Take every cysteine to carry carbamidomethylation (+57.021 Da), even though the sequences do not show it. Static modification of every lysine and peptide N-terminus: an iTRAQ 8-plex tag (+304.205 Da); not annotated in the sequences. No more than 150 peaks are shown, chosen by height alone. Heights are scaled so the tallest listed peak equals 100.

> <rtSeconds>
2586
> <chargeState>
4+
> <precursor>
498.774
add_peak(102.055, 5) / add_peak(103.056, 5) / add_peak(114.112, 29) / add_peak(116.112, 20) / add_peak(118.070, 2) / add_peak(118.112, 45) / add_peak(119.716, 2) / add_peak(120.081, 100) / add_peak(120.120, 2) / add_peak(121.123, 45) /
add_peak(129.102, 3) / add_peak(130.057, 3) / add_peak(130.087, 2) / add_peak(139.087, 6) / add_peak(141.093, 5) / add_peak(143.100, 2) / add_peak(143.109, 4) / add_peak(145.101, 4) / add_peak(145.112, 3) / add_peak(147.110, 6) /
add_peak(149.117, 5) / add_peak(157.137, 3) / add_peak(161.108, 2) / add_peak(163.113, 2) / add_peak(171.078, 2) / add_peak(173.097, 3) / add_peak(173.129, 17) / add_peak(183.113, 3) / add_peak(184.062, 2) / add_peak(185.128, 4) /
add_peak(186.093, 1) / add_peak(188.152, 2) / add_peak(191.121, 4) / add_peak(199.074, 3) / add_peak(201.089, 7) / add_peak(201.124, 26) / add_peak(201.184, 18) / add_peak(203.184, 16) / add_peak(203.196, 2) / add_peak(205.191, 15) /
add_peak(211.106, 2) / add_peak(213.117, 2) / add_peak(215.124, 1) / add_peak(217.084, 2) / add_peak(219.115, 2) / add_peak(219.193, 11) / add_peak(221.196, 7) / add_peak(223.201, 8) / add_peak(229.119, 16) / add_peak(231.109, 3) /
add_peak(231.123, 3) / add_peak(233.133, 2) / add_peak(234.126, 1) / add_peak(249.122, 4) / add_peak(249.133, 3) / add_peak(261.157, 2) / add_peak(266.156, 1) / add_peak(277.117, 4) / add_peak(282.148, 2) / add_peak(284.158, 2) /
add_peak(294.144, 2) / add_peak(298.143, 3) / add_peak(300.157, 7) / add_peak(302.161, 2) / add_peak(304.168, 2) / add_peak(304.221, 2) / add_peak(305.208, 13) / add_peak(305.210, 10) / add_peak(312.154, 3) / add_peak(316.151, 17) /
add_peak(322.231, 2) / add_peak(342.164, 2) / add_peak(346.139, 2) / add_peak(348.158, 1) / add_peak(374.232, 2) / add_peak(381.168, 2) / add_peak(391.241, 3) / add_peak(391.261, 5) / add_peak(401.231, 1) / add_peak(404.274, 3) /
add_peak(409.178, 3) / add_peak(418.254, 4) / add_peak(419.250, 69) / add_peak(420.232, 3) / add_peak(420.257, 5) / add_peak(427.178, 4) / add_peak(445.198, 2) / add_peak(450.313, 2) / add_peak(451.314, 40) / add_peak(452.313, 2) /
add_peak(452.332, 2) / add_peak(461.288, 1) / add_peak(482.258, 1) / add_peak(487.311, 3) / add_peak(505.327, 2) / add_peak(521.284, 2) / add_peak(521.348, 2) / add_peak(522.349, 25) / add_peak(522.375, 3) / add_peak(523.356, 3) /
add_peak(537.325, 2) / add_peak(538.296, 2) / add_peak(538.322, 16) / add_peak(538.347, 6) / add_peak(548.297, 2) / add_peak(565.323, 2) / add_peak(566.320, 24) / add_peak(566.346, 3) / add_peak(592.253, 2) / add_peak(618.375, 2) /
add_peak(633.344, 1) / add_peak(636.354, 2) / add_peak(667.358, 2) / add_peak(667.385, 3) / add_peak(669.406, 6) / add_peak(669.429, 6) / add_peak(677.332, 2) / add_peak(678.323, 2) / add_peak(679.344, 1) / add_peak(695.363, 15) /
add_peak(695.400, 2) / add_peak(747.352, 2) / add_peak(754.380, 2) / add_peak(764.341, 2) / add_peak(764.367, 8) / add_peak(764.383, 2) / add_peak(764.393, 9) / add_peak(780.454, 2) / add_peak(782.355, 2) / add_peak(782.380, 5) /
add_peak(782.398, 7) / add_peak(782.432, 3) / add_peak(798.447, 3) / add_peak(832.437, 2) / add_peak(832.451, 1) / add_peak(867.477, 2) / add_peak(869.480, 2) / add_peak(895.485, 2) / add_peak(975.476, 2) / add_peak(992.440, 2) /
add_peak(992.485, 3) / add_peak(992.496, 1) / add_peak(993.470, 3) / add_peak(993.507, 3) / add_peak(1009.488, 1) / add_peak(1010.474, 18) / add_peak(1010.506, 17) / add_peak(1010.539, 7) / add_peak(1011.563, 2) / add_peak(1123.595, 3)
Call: NFESLDLAEFAK
ID confidence: 99%
Modified residues: only the fixed ones; Calculated monoisotopic mass: 1991.0825 Da; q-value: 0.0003; Organism: Felis catus; Neutral mass: 1991.067 Da; Order not fixed by the main ion series: A8-E9
Identified fragments: 451.31 = y(1), 522.35 = y(2), 669.43 = y(3), 419.25 = b(1), 566.32 = b(2), 695.36 = b(3), 782.40 = b(4), 895.49 = b(5), 1010.51 = b(6), 1123.60 = b(7), 505.33 = y(2)-17, 780.45 = y(4)-18, 764.39 = b(4)-18, 992.49 = b(6)-18, 993.47 = b(6)-17, 391.26 = a(1), 538.32 = a(2), 667.36 = a(3), 316.15 = SLD internal, 102.06 = imm E, 305.21 = whole tag, 114.11 = tag reporter, 116.11 = tag reporter, 118.11 = tag reporter, 120.12 = tag reporter, 420.26 = b(1) isotope, 523.36 = y(2) isotope

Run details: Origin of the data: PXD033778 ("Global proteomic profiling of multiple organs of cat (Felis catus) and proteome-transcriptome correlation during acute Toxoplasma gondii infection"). Taxonomy: Felis catus. Conditions of this sample: time: 7 days post-infection. Cleavage enzyme: trypsin. Instrument of acquisition: TripleTOF 5600.